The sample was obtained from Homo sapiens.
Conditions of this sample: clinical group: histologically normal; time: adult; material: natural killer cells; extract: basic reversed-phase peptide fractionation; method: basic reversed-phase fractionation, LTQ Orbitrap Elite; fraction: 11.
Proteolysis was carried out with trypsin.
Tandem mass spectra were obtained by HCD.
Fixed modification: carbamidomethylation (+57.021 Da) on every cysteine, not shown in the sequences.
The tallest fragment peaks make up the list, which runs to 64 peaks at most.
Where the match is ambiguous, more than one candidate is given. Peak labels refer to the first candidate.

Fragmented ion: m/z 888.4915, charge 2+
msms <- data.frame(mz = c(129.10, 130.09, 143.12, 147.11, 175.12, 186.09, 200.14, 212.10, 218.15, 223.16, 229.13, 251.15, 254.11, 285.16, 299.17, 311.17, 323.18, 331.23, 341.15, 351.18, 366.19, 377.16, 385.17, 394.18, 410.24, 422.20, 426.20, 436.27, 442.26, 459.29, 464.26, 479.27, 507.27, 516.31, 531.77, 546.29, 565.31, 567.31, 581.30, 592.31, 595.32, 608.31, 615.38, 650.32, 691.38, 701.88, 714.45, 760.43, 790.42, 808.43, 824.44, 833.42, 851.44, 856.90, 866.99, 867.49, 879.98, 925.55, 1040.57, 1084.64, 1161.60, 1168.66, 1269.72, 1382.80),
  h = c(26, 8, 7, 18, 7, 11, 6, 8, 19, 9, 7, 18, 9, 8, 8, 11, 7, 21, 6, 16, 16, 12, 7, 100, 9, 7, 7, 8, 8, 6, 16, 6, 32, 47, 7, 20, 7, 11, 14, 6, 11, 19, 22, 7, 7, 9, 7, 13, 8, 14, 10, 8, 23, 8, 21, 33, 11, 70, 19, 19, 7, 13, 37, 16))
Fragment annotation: 147.11 = y1; 218.15 = y2; 331.23 = y3; 459.29 = y4; 516.31 = y5; 615.38 = y6; 714.45 = y7; 925.55 = y9; 1040.57 = y10; 1168.66 = y11; 1269.72 = y12; 1382.80 = y13; 760.43 = y14++; 394.18 = b4; 507.27 = b5; 608.31 = b6; 851.44 = b8; 531.77 = b10++; 1161.60 = b11; 581.30 = b11++; 129.10 = y1-H2O; 130.09 = y1-NH3; 200.14 = y2-H2O; 442.26 = y4-NH3; 833.42 = b8-H2O; 229.13 = a3; 366.19 = a4; 479.27 = a5; 879.98 = parent-NH3++; 186.09 = GQ internal; 212.10 = PN internal; 223.16 = HL-CO internal; 251.15 = HL internal; 285.16 = VGQ internal; 299.17 = GQL internal; 311.17 = PNV internal; 410.24 = PNVV internal; 426.20 = DPNV internal; 595.32 = PNVVGQ internal
Potential peptides:
1. [Carbamyl]-GGVHLTKDPNVVGQLAK (very high)
Mods: carbamylation on the N-terminus
Elemental formula: C77H130N24O24
Matched intensity: 71%
Source protein: Succinate--CoA ligase [GDP-forming] subunit beta, mitochondrial (SUCLG2, Q96I99)
Organism: Homo sapiens
Observed mass: 1774.968 Da
Residues whose order the peaks leave open: G1-V3, P9-N10